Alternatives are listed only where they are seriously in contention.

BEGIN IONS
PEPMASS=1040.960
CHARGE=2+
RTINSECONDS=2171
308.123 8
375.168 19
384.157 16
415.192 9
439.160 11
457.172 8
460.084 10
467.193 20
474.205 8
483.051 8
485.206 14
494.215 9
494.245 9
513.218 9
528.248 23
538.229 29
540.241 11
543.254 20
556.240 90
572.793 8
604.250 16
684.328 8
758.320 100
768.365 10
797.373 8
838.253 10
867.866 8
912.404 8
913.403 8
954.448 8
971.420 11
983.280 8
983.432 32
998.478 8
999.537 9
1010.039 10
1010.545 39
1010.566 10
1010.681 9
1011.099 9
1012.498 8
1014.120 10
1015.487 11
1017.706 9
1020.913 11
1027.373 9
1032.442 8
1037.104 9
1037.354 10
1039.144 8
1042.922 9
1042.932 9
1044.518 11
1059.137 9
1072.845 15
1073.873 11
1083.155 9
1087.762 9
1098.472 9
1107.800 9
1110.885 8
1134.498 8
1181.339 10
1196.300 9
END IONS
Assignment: YGYTAPPYGQPQPGFGYSM - high
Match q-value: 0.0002 | Stretches of unproven order: Y1-Y3, P6-Y8, G9-Q10, P11-Q12, P13-G14, G16-M19
Fragment ions:
| m/z | ion |
|---|---|
| 457.172 | y4+ |
| 604.250 | y5+ +F |
| 758.320 | y7+ +PG |
| 983.432 | y9+ +PQ |
| 384.157 | b3+ +YGY |
| 485.206 | b4+ +T |
| 556.240 | b5+ +A |
| 913.403 | b8+ +PPY |
| 439.160 | y4-H2O+ |
| 467.193 | b4-H2O+ |
| 538.229 | b5-H2O+ |
| 528.248 | a5+ |
| 1032.442 | p-NH3++ |
| 308.123 | internal GYS |
| 543.254 | internal PPYGQ |

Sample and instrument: The biological source of the sample is Mus musculus. Recorded for this sample: material: pancreas; extract: endogenous peptide extract. Sample preparation did not include digestion with a protease. Instrument used: timsTOF HT.